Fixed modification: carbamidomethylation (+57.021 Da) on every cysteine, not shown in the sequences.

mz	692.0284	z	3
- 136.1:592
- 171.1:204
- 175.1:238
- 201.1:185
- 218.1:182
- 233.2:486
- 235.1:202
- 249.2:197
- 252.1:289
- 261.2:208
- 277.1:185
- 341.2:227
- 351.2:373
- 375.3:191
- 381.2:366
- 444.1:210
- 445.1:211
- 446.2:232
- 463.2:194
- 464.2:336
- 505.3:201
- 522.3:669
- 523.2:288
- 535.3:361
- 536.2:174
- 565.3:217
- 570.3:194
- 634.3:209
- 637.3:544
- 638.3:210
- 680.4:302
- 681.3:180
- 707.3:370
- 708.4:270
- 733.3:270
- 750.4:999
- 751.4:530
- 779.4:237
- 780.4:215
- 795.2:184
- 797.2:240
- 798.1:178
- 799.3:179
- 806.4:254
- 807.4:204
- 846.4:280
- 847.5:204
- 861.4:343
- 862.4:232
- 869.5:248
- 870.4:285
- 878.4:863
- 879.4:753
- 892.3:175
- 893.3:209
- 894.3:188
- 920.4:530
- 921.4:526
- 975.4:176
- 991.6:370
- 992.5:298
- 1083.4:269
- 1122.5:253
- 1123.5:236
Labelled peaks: y1 +R = 175.1 | y3 +SL = 375.3 | y4 +F = 522.3 | y5 +D = 637.3 | y6 +L = 750.4 | y7 +Q = 878.4 | y8 +L = 991.6 | b2 +NH = 252.1 | b3 +V = 351.2 | b4 +L = 464.2 | b5 +A = 535.3 | b7 +N[+0.9840]G = 707.3 | b8 +V = 806.4 | b9 +N = 920.4 | b10 +Y = 1083.4 | y4-NH3 = 505.3 | y6-NH3 = 733.3 | y7-NH3 = 861.4 | b2-NH3 = 235.1 | b4-H2O = 446.2 | immonium Y = 136.1 | y4 M+1 = 523.2 | b5 M+1 = 536.2 | y5 M+1 = 638.3 | y6 M+1 = 751.4 | y8 M+1 = 992.5
Candidates, best first:
  NHVLAN[+0.9840]GVNYLQLDFSLR (prob. 90%)
Calculated mass: 2073.0643 Da
Precursor error: -0.5 ppm
Explained intensity: 51%
Bonds covered: 14 of 17
Protein match: Peptidase M16C associated (Tery_1179, Q116N7)
Protein positions: 557-574
Taxon: Trichodesmium erythraeum

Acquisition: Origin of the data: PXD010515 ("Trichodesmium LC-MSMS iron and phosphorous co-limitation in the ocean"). Organism of origin: Trichodesmium erythraeum IMS101. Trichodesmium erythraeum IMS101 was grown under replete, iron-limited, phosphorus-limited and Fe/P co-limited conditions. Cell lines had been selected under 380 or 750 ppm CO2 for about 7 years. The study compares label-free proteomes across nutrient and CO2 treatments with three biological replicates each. Sample conditions: strain: IMS101. Digestion: trypsin. Note that the instrument was Orbitrap Fusion. Fragment tolerance: 0.5 m/z.